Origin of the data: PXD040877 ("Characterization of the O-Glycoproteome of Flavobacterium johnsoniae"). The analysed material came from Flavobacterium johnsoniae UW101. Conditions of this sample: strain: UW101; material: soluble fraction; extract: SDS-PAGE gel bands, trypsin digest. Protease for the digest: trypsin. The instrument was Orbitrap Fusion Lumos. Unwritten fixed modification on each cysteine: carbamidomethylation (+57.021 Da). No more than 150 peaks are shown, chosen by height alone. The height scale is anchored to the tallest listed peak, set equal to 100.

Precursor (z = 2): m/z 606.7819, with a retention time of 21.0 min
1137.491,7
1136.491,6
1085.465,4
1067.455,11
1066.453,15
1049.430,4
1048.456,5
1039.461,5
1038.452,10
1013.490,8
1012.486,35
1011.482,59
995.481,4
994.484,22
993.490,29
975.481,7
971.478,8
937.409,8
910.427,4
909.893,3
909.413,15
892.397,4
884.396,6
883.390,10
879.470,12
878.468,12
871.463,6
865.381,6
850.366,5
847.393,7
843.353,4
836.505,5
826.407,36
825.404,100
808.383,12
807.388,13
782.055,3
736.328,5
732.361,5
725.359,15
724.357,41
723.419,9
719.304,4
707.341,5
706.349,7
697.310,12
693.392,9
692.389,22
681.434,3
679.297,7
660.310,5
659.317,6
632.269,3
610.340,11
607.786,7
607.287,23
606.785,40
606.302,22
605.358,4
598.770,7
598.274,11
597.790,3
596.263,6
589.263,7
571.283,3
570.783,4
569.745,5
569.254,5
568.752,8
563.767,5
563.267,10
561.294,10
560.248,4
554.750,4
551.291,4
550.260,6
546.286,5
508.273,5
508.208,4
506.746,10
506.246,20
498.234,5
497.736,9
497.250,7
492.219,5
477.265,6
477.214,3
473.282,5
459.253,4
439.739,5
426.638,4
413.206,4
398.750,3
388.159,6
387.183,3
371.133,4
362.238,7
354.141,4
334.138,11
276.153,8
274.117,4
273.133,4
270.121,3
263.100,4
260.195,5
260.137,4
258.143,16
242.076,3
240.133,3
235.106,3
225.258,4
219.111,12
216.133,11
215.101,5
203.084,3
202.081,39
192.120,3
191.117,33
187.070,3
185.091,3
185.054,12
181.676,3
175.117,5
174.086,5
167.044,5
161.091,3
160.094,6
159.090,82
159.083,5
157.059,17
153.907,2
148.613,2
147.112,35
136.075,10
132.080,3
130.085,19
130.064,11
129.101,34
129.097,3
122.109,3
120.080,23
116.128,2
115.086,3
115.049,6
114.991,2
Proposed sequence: SNWTYREEK
Reliability: confident, 99%
Modified residues: none; Molecular formula: C53H77N15O18; Error: -6.5 ppm; Matched intensity: 56%; Bond coverage: 7 of 8; Taxon: Flavobacterium johnsoniae; Precursor neutral mass: 1211.549 Da; Residues the ladder does not order: R6-E7
Ions assigned:
147.112  y1
276.153  y2
561.294  y4
724.357  y5
825.404  y6
413.206  y6 2+
1011.482  y7
506.246  y7 2+
563.267  y8 2+
202.081  b2
388.159  b3
937.409  b7
1066.453  b8
129.101  y1-H2O
130.085  y1-NH3
258.143  y2-H2O
387.183  y3-H2O
706.349  y5-H2O
807.388  y6-H2O
497.736  y7-NH3 2+
554.750  y8-NH3 2+
185.054  b2-NH3
371.133  b3-NH3
1049.430  b8-NH3
174.086  a2
909.413  a7
1038.452  a8
598.274  p-NH3 2+
606.785  p 2+
550.260  int. TYRE
136.075  Imm-Y
159.090  Imm-W
160.094  Imm-W iso1
203.084  b2 iso1
498.234  y7-NH3 2+ iso1
506.746  y7 2+ iso1
563.767  y8 2+ iso1
607.287  p 2+ iso1
607.786  p 2+ iso2
725.359  y5 iso1
826.407  y6 iso1
1012.486  y7 iso1
1013.490  y7 iso2
1039.461  a8 iso1
1067.455  b8 iso1